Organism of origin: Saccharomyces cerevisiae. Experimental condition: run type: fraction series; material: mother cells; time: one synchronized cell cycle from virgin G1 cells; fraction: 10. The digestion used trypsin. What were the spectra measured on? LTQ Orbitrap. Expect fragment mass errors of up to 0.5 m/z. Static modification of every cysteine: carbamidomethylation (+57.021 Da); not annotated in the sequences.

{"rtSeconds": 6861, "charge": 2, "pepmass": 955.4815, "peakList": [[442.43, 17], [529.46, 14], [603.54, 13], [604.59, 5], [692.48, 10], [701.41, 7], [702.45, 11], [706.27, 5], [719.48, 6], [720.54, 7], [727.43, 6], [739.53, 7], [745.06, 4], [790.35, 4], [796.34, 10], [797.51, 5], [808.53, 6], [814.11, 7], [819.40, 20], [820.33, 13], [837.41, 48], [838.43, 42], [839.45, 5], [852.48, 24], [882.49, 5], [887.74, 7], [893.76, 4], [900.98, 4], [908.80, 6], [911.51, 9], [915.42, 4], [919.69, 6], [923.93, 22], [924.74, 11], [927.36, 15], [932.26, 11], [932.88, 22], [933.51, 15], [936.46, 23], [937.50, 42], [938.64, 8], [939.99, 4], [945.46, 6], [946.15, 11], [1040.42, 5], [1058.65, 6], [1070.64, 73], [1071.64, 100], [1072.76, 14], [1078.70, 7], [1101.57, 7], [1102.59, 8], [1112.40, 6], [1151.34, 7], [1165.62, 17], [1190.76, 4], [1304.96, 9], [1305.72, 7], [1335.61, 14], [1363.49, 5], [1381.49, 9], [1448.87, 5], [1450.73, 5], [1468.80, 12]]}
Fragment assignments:
mz,ion
442.43,y4
529.46,y5 +S
692.48,y6 +Y
852.48,y7 +C
1078.70,y9 +II
1165.62,y10 +S
1335.61,y12 +GL
1448.87,y13 +L
945.46,b9
1058.65,b10 +I
1381.49,b12 +CY
1468.80,b13 +S
727.43,b7-18
1450.73,b13-18
1190.76,a11
Sequences that fit:
1) TCAELGLSIICYSPLGR	0.99
Mods: only the fixed ones
Formula: C82H136N22O26S2
Monoisotopic mass: 1908.9438 Da
Matched intensity: 18%
Bonds covered: 9 of 16
Source protein: Putative pyridoxal reductase (YPR127W, Q06494)
Species: Saccharomyces cerevisiae
Neutral mass: 1908.948 Da
Order not shown by the fragments: T1-E4, G6-L7, P14-R17